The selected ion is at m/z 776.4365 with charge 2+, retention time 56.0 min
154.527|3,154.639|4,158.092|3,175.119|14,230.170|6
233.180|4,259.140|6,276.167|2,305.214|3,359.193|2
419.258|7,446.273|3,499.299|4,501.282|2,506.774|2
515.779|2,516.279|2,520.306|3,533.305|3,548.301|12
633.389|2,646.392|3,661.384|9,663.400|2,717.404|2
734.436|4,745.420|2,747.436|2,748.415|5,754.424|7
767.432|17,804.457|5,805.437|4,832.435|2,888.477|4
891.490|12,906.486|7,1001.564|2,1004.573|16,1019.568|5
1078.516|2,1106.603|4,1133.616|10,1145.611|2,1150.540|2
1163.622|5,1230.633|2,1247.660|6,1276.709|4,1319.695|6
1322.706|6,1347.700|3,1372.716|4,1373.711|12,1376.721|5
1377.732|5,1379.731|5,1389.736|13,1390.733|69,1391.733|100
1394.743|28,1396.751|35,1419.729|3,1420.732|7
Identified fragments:
mz,ion
175.12,y1
276.17,y2
446.27,y4
533.31,y5
646.39,y6
747.44,y7
804.46,y8
891.49,y9
1004.57,y10
1133.62,y11
419.26,b1
548.30,b2
661.38,b3
748.42,b4
805.44,b5
906.49,b6
1019.57,b7
1106.60,b8
1163.62,b9
1276.71,b10
158.09,y1-NH3
259.14,y2-NH3
516.28,y5-NH3
888.48,b6-H2O
1001.56,b7-H2O
1145.61,b9-H2O
520.31,a2
633.39,a3
767.43,prec-H2O^2+
359.19,int LSGT
305.21,tag ion
Ranked matches:
1. (tmtpro)-NELSGTLSGLTR, secure, 99%
Formula: C59[13C]7H115N17[15N]2O23 | Monoisotopic mass: 1550.8589 Da | Precursor mass error: -0.3 ppm | Matched intensity: 33% | Protein match: Threonine--tRNA ligase 2, cytoplasmic (Tars3, Q8BLY2) | Protein's organism: Mus musculus | Order taken from the database: none

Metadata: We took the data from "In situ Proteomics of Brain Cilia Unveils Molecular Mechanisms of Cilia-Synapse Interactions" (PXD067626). The sample under study is from Mus musculus. Sample details: extract: streptavidin-enriched biotinylated proteins; fraction: fraction 6. Proteins were cut into peptides with trypsin. Tandem mass spectra were obtained by HCD.